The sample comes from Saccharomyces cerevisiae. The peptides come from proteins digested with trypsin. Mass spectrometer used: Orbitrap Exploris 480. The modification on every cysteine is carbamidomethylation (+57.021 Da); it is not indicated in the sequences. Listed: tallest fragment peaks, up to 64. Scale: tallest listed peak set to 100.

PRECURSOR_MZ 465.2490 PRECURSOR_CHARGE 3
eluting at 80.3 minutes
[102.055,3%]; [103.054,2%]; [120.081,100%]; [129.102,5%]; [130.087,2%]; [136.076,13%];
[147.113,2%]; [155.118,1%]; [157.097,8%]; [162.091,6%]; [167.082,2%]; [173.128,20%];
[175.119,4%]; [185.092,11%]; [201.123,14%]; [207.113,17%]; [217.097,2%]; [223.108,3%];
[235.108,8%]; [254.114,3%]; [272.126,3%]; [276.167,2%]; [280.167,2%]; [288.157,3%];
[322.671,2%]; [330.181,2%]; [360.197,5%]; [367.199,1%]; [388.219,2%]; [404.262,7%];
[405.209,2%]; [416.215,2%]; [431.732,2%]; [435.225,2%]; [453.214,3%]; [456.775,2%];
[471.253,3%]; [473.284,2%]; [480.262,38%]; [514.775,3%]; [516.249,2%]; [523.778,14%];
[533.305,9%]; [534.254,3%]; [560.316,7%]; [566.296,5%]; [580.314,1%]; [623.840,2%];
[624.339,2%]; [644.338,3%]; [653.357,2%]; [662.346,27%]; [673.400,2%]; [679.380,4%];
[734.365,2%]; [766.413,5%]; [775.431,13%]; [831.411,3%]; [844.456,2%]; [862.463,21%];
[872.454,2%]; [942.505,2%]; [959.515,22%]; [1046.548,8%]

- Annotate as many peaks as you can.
  y1 = 147.113, y3 = 404.262, y4 = 533.305, y5 = 662.346, y6 = 775.431, y6++ = 388.219, y7 = 862.463, y7++ = 431.732, y8 = 959.515, y8++ = 480.262, y9 = 1046.548, y9++ = 523.778, y10++ = 580.314, y11++ = 623.840, b2 = 235.108, b4 = 435.225, y1-H2O = 129.102, y1-NH3 = 130.087, y5-H2O = 644.338, y5-H2O++ = 322.671, y7-H2O = 844.456, y8-H2O++ = 471.253, y9-H2O++ = 514.775, b2-H2O = 217.097, b3-H2O = 330.181, a2 = 207.113, SP-CO internal = 157.097, SP-H2O internal = 167.082, SL-CO internal = 173.128, SP internal = 185.092, SL internal = 201.123, SPS-H2O internal = 254.114, SPS internal = 272.126, SLS internal = 288.157, immonium E = 102.055, immonium F = 120.081, y11++ 13C = 624.339

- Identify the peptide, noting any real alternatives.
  {"FSLSPSIEETRK": 0.99}